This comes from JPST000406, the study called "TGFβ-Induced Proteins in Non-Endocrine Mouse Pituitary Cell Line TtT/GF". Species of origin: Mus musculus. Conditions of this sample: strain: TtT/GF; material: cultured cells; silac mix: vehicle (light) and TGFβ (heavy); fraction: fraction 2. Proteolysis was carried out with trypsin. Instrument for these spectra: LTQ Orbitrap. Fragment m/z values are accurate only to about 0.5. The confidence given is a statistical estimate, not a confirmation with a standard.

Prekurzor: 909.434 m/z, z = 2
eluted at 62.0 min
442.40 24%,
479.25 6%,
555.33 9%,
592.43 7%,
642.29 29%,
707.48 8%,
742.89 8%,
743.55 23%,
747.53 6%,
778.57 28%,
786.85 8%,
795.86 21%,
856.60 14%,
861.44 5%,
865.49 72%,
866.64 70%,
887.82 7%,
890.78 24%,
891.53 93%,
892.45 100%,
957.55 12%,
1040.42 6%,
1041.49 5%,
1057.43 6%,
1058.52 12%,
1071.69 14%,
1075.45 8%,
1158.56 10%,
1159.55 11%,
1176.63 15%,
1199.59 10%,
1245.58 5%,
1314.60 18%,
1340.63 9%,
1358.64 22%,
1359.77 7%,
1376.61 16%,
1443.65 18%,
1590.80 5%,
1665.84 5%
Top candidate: NLFEDQNTLTSIC[+57.0215]EK[+6.0201]
Confidence: firm
Could also be: none in contention
Calculated monoisotopic mass: 1816.8609 Da
Intensity explained: 42%
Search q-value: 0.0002
Source protein: Exportin-2 (Cse1l, Q9ERK4)
Organism: Mus musculus
Peak annotations: 442.40 y(3); 555.33 y(4); 642.29 y(5); 743.55 y(6); 856.60 y(7); 957.55 y(8); 479.25 y(8)^2+; 1071.69 y(9); 1199.59 y(10); 1314.60 y(11); 1443.65 y(12); 1590.80 y(13); 795.86 y(13)^2+; 747.53 b(6); 861.44 b(7); 1075.45 b(9); 1176.63 b(10); 1376.61 b(12); 1665.84 b(14); 1057.43 b(9)-H2O; 1058.52 b(9)-NH3; 1158.56 b(10)-H2O; 1159.55 b(10)-NH3; 1245.58 b(11)-H2O; 1358.64 b(12)-H2O